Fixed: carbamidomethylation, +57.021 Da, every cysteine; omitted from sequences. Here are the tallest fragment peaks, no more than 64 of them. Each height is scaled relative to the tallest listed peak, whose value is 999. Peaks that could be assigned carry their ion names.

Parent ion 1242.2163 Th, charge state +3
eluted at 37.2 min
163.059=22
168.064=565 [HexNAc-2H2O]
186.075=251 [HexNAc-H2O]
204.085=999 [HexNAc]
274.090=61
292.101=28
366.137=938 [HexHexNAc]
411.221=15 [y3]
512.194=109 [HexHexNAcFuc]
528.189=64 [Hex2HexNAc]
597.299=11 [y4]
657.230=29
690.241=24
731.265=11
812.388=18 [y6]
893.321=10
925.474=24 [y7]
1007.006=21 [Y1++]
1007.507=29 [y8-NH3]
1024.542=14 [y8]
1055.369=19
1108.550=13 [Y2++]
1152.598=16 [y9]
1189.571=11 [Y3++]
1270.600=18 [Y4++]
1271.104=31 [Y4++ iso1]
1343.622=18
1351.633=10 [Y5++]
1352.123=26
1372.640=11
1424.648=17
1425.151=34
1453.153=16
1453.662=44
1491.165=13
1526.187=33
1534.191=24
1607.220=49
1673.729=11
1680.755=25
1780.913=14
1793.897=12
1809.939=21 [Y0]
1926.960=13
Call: LNDTTLQVLNTWYTK with an N-glycan of about 1915 Da, composition not settled (prob. 90%)
Measured neutral mass: 3723.627 Da

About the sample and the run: The digest was prepared with trypsin. How were the ions fragmented? By HCD.